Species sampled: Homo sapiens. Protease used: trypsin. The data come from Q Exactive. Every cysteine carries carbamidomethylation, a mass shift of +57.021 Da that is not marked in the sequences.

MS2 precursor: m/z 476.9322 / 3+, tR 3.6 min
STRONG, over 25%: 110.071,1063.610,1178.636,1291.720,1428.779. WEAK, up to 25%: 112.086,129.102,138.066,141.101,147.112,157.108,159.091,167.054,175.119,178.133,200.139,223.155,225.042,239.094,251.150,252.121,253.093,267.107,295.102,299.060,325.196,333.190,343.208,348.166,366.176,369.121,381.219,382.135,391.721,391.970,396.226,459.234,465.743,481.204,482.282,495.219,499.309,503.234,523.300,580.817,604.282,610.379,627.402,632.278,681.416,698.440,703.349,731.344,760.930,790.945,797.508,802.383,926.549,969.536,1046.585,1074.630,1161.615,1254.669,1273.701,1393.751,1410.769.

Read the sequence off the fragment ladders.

With a charge of 3+, the precursor at m/z 476.9322 amounts to 1427.775 Da as a neutral molecule.

y series (read from the C-terminus; start 19.018, water plus a proton):
y1 175.119: +156.101 = R
y? 499.309: +324.190 = residues not identified by this step
y? 627.402: +128.093 = K
y? 698.440: +71.038 = A
y? 797.508: +99.068 = V
y? 926.549: +129.041 = E
y? 1063.610: +137.061 = H
y? 1178.636: +115.026 = D
y? 1291.720: +113.084 = L/I
From the last y ion to the whole peptide (MH+): 137.06 = H

b-ion ladder, read starting at the N-terminus, from a single proton (1.007):
b2 251.150: +250.143 = a gap that may be H + L/I (this step gives no order)
b3 366.176: +115.026 = D
b4 503.234: +137.058 = H
b5 632.278: +129.044 = E
b6 731.344: +99.066 = V
b7 802.383: +71.039 = A
b? 1254.669: +452.286 = residues not identified by this step
Last b ion to MH+ minus water: 156.10 = R

Sequence with mass gaps: HLDHEVAK<324.190>R. I and L are not distinguished.

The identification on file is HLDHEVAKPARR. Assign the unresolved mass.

PAR accounts for the 324.190 gap (calc. 324.191).
The whole peptide comes to 1427.775 Da, against 1427.775 measured.

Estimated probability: 99%
Matched peaks: 175.119 = y1 | 499.309 = y4 | 627.402 = y5 | 698.440 = y6 | 797.508 = y7 | 926.549 = y8 | 1063.610 = y9 | 1178.636 = y10 | 1291.720 = y11 | 251.150 = b2 | 366.176 = b3 | 503.234 = b4 | 252.121 = b4^2 | 632.278 = b5 | 731.344 = b6 | 802.383 = b7 | 465.743 = b8^2 | 1254.669 = b11 | 157.108 = y1-18 | 482.282 = y4-17 | 610.379 = y5-17 | 681.416 = y6-17 | 1046.585 = y9-17 | 523.300 = y9-18^2 | 1161.615 = y10-17 | 580.817 = y10-18^2 | 1273.701 = y11-18 | 348.166 = b3-18 | 223.155 = a2 | 604.282 = a5 | 703.349 = a6 | 1428.779 = p | 200.139 = int. AK | 253.093 = int. DH | 267.107 = int. HE | 325.196 = int. PAR | 382.135 = int. DHE | 481.204 = int. DHEV | 495.219 = int. LDHE | 110.071 = imm H | 112.086 = imm R-17